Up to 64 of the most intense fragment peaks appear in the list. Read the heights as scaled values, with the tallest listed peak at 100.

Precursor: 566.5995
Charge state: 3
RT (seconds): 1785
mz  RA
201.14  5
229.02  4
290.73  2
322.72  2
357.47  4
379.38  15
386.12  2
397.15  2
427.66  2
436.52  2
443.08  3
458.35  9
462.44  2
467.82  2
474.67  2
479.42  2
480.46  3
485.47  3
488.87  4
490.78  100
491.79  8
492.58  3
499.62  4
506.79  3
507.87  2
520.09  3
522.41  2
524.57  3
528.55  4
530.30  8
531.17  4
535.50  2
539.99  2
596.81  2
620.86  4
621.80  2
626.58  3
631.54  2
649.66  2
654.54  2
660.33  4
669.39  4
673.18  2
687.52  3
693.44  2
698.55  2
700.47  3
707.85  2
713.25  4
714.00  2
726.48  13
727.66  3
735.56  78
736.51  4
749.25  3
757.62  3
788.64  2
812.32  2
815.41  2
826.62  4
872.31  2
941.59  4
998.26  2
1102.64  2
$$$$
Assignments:
y(3) +PE[+57.0215]R: 458.35
y(6) +PSD: 757.62
y(6)^2: 379.38
y(12)^2: 735.56
y(12)^3: 490.78
b(7): 826.62
b(8) +D: 941.59
b(9)^2 +P: 520.09
y(12)-H2O^2: 726.48
Rank 1: DLPNRTEDPSDPE[+57.0215]R
Estimated probability: 0.70
Lower-ranked matches: n/a

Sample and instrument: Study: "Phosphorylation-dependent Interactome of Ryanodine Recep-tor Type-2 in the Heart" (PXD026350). In terms of species, the sample is from Mus musculus. Proteolysis: trypsin. Instrument and fragmentation method: LTQ Orbitrap Discovery, CID. The fragment scans are low resolution (about ±0.5 m/z).